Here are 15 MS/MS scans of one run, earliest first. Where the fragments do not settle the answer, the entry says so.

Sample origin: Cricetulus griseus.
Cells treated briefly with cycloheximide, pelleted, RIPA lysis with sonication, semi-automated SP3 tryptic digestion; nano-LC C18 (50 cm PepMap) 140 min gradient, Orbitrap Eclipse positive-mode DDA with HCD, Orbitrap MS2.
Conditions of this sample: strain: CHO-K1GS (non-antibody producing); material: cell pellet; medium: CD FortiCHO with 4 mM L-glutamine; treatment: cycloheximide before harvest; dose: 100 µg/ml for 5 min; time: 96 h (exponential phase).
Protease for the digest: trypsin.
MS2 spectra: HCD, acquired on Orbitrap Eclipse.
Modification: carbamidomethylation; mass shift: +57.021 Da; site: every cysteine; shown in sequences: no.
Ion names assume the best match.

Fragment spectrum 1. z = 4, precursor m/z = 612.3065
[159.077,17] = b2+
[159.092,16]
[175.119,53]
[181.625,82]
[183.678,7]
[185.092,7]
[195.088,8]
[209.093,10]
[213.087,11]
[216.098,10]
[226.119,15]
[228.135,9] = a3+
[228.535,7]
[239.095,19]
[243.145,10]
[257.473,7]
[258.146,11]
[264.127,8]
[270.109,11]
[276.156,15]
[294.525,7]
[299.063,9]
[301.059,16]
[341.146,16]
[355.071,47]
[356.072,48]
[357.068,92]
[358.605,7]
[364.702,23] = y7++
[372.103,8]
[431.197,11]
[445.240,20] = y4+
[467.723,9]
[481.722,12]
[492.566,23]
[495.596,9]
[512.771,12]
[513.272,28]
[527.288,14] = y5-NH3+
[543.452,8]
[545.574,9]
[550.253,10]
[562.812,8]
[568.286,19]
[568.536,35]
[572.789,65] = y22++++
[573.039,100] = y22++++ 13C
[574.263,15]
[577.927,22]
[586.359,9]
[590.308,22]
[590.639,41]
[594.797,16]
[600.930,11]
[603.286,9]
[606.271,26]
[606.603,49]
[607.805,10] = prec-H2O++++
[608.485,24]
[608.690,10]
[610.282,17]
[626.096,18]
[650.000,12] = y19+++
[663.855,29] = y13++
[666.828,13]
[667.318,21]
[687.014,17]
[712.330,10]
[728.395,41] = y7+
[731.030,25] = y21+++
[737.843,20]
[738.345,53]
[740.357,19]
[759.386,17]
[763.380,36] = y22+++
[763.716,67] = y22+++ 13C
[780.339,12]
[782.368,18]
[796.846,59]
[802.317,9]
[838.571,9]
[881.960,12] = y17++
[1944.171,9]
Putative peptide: ASPDQNAPTHTPQSSAKPSVPNSK (confidence 90%)

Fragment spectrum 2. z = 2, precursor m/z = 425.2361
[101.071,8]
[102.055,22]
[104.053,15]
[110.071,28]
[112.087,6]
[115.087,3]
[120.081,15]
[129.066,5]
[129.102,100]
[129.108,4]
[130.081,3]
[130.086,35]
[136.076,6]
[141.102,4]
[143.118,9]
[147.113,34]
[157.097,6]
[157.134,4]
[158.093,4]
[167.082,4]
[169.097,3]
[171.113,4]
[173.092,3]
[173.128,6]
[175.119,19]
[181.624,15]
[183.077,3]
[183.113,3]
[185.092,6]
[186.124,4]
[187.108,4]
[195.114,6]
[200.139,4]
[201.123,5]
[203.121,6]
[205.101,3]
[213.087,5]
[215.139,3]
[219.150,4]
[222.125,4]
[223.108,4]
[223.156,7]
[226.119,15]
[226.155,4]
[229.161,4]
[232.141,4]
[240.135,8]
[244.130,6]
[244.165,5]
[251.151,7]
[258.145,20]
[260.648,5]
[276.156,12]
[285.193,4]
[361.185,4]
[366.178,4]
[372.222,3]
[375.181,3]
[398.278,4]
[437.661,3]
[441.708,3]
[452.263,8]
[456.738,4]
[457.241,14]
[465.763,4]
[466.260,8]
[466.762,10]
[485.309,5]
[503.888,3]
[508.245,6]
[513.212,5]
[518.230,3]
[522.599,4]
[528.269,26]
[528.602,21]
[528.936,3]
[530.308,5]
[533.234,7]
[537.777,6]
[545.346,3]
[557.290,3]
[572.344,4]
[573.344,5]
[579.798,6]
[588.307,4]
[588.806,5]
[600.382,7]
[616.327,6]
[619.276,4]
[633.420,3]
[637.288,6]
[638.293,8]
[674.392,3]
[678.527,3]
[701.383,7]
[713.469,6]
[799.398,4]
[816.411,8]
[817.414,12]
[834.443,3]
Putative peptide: unidentified

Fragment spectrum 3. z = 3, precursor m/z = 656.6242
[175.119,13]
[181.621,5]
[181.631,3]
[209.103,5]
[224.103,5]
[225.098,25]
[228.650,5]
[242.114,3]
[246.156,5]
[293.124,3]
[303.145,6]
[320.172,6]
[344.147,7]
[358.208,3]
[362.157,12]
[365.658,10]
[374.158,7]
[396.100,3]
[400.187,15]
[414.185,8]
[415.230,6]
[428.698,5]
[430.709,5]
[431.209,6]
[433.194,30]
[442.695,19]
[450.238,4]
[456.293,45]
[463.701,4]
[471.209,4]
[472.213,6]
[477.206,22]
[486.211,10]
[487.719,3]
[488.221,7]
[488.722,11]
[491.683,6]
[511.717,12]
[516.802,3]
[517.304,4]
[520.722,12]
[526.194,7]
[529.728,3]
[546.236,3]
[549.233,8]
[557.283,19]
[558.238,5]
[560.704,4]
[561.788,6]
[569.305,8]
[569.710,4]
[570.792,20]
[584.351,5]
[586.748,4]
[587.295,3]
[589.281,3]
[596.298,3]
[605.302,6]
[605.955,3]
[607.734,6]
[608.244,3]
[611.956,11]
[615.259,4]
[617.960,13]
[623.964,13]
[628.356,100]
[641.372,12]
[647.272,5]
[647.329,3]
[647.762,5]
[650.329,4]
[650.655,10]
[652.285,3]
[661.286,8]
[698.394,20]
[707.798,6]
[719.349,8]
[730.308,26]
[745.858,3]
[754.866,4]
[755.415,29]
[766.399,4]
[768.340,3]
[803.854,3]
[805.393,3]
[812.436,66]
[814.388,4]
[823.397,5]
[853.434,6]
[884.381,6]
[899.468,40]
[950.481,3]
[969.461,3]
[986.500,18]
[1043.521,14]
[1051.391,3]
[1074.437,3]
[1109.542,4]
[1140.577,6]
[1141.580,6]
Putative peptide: not identified

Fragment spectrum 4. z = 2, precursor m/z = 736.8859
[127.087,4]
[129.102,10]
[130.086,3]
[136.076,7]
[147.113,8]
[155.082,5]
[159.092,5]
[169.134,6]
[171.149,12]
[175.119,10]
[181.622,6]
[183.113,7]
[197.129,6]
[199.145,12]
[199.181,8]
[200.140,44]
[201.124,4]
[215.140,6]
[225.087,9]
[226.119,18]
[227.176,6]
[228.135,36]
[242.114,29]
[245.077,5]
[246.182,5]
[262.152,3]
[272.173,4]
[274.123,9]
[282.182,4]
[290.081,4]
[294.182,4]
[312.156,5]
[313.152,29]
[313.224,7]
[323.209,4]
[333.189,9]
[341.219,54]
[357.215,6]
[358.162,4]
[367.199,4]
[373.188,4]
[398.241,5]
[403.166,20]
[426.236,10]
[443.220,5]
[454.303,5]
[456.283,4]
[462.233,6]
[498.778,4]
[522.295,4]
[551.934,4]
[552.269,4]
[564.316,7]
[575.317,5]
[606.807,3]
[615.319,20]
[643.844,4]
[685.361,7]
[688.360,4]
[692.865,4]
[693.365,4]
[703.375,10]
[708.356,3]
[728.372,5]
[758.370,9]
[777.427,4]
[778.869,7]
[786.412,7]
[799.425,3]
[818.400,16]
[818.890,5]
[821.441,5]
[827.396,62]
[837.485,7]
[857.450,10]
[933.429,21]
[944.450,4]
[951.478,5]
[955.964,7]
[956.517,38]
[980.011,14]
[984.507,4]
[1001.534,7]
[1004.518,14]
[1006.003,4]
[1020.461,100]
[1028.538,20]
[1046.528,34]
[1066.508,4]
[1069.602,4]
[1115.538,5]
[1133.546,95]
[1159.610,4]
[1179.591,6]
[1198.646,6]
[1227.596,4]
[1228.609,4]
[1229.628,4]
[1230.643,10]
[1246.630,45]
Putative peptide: unknown
Several fragments fit a peptide of similar m/z: NLLLSDDQLEASR [z=2] - 175.12 is y1+; 228.14 is b2+; 262.15 is y2+; 333.19 is y3+; 341.22 is b3+; 454.30 is b4+; 462.23 is y4+; 575.32 is y5+; 703.38 is y6+; 818.40 is y7+; 933.43 is y8+; 1020.46 is y9+; 1133.55 is y10+; 1246.63 is y11+

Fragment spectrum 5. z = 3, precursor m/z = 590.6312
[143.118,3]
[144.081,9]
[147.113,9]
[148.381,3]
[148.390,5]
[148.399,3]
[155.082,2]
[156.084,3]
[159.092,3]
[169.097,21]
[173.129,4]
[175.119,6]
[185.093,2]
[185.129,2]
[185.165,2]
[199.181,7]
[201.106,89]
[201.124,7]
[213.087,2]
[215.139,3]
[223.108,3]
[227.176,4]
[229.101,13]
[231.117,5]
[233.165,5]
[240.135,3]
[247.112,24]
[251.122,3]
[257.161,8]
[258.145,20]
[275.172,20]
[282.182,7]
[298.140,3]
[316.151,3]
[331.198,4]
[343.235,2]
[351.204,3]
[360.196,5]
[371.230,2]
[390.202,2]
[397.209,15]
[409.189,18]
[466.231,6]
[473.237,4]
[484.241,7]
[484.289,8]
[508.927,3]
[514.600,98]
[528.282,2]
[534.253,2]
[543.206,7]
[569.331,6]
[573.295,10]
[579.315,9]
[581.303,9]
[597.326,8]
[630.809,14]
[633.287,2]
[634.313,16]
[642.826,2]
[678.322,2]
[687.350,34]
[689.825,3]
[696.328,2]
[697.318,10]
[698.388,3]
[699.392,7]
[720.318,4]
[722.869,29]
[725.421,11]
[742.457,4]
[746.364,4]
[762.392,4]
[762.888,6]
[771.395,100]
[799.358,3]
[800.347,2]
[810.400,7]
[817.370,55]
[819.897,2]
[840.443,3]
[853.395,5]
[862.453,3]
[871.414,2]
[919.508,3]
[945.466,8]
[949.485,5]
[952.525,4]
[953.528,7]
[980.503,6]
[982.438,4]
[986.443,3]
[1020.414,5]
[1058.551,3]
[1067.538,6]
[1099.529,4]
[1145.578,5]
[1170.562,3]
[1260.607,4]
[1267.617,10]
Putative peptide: none found

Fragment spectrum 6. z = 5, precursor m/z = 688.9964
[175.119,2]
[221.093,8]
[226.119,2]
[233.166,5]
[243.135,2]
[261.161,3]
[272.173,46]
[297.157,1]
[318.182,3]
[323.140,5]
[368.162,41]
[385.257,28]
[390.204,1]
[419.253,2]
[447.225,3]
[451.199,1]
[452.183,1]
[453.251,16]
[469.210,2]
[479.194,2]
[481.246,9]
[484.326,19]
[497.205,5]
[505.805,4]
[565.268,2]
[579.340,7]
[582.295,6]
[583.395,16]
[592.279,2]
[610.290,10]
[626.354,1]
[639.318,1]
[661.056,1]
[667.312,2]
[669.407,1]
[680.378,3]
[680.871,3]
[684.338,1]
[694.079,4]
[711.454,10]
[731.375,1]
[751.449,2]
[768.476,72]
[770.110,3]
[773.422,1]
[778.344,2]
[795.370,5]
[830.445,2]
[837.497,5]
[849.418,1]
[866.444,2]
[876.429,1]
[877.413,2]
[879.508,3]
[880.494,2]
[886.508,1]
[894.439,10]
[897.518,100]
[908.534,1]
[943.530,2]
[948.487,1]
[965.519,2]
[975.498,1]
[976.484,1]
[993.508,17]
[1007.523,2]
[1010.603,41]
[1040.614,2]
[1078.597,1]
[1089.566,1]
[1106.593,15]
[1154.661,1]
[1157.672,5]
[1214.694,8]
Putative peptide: no peptide assigned
Several fragments fit a peptide of similar m/z: YGFIEGQVVIPR [z=2] - 175.12 is y1+; 221.09 is b2+; 272.17 is y2+; 368.16 is b3+; 385.26 is y3+; 481.25 is b4+; 484.33 is y4+; 583.40 is y5+; 610.29 is b5+; 667.31 is b6+; 711.45 is y6+; 768.48 is y7+; 795.37 is b7+; 894.44 is b8+; 897.52 is y8+; 993.51 is b9+; 1010.60 is y9+; 1106.59 is b10+; 1157.67 is y10+; 1214.69 is y11+

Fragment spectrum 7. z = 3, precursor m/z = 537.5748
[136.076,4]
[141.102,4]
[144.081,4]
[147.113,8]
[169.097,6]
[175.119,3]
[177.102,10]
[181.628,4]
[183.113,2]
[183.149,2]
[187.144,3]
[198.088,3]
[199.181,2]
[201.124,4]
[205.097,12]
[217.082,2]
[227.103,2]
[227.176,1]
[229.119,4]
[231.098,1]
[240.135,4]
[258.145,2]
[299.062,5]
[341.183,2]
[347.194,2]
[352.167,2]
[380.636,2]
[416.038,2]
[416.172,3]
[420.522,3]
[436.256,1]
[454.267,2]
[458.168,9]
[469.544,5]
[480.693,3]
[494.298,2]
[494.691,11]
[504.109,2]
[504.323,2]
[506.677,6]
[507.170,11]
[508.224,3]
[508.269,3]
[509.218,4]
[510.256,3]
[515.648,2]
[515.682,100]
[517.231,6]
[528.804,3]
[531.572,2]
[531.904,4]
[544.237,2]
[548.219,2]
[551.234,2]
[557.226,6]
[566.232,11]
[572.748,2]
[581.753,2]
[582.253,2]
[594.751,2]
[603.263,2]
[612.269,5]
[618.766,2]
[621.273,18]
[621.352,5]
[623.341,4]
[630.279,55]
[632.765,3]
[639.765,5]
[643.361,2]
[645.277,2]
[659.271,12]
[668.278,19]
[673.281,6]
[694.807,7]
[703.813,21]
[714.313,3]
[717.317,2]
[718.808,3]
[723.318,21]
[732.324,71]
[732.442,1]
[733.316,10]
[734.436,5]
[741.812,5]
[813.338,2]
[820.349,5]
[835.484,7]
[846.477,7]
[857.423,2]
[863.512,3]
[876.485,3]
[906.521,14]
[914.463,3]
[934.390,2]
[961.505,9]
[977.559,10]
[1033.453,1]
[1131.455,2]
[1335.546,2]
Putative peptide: no confident match

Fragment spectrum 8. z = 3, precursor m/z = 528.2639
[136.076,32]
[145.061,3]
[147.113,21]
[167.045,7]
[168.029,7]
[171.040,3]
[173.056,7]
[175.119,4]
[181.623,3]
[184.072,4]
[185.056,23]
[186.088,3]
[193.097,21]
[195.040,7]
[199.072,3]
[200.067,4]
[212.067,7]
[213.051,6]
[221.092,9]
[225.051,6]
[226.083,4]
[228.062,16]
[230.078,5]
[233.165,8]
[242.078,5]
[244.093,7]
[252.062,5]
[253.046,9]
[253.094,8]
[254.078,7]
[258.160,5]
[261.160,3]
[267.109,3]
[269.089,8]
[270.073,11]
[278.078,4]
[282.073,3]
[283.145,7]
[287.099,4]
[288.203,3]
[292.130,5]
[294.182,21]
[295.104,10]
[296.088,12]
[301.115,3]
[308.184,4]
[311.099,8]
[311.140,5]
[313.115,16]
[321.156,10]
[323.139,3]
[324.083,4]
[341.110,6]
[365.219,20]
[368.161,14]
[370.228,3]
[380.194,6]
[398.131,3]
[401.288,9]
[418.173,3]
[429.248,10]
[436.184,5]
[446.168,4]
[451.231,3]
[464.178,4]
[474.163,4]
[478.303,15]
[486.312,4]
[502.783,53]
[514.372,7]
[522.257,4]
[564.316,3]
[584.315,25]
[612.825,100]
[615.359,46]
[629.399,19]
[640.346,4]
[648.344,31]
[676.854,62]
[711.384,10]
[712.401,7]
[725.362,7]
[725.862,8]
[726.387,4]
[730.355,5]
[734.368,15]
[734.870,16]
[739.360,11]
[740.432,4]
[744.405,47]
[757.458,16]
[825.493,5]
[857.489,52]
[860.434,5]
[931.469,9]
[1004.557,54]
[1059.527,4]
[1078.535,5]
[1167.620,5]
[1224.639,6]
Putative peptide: unassigned

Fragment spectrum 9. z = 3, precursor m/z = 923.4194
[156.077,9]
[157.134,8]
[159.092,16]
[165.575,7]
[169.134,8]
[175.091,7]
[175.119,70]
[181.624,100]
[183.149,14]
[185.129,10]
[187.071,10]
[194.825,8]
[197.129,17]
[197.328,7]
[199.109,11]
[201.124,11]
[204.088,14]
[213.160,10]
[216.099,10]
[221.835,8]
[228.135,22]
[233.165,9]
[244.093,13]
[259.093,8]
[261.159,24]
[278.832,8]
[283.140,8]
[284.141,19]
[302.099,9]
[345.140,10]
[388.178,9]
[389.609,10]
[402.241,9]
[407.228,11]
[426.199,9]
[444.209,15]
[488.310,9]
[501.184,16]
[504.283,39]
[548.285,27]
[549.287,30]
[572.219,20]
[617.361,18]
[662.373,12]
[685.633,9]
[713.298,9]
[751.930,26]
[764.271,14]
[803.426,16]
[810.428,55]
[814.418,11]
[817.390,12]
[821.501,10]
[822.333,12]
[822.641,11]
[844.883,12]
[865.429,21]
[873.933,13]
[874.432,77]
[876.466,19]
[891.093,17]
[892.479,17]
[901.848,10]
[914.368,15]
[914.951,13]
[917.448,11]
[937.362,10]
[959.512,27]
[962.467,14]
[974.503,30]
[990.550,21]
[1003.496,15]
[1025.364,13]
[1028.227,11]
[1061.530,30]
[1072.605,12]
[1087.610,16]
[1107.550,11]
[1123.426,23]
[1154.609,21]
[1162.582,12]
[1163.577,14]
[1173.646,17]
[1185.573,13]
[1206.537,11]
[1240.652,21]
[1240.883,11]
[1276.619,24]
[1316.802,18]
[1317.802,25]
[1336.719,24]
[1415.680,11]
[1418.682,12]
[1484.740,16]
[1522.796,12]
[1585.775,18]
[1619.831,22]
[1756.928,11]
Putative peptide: no reliable match

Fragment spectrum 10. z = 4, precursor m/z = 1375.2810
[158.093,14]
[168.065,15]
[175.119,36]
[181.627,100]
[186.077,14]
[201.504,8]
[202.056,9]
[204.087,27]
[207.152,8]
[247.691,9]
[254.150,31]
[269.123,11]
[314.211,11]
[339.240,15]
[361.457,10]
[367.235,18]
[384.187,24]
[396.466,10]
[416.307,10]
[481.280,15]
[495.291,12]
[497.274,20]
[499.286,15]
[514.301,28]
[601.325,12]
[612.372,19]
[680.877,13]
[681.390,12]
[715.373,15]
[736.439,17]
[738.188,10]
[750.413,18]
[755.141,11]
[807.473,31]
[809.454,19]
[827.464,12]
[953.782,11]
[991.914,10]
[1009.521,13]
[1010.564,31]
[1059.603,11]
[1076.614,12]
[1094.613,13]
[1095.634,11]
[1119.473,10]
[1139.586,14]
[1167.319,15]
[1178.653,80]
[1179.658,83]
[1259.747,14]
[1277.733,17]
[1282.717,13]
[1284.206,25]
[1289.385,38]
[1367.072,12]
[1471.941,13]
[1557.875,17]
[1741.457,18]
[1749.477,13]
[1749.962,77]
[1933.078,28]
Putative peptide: unassigned

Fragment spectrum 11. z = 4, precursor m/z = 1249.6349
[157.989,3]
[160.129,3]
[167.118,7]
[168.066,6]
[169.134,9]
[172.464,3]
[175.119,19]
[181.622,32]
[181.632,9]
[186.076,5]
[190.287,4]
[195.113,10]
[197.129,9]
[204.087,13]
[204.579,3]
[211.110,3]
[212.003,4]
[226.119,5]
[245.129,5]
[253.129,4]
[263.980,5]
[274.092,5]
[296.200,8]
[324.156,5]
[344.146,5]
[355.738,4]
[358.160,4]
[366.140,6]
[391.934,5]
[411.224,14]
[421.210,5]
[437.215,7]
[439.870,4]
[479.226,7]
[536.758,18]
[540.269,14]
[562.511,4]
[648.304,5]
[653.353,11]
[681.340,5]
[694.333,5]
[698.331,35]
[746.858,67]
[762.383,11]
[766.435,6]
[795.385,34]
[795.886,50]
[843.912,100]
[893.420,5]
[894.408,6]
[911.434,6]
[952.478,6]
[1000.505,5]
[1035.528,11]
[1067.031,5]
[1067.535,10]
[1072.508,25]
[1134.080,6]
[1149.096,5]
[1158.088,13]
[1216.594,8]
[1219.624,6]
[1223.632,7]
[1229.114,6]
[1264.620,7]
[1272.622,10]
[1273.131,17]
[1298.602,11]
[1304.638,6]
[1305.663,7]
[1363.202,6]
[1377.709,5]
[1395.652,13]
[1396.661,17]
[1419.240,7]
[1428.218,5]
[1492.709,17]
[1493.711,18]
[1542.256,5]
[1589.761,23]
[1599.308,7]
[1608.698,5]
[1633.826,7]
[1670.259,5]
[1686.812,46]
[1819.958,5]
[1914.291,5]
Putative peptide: unassigned

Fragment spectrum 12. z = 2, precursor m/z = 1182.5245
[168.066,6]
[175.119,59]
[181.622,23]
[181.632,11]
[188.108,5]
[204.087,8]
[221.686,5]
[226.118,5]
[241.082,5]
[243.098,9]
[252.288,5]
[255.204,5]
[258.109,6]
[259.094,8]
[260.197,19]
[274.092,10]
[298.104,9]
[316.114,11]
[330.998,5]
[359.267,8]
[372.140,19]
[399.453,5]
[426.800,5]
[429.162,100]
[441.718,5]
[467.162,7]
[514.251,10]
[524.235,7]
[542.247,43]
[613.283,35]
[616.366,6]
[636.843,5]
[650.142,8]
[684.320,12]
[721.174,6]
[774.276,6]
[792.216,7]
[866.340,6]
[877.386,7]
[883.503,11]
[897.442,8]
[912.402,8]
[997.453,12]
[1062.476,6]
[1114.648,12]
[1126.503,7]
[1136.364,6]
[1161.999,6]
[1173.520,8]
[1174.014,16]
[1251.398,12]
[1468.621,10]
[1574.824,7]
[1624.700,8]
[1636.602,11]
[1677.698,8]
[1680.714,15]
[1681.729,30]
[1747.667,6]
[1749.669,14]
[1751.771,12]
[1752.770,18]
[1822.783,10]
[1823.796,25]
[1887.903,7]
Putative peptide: unknown

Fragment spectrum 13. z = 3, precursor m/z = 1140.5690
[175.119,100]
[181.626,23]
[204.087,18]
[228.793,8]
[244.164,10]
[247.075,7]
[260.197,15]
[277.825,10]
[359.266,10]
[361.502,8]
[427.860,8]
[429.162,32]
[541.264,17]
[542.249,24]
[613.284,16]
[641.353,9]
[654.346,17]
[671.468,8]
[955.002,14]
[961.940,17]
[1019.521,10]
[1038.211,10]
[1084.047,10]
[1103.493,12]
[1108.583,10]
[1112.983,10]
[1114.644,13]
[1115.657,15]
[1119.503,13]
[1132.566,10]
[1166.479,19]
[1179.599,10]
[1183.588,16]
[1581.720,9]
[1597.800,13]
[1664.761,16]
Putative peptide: no reliable match

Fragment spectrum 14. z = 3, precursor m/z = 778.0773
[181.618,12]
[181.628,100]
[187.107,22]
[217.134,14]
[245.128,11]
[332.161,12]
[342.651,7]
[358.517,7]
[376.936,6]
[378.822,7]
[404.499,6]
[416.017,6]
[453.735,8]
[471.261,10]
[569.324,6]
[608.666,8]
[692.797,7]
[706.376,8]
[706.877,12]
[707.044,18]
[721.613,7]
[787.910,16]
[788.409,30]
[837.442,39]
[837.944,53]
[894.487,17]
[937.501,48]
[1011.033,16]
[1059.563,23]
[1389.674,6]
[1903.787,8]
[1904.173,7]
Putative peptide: no confident match

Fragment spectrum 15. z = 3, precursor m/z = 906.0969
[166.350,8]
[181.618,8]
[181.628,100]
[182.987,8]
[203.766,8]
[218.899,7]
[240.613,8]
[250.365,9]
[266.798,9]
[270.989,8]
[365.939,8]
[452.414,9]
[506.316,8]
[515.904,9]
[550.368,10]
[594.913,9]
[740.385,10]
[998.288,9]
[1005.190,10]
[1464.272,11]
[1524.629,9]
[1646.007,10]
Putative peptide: unidentified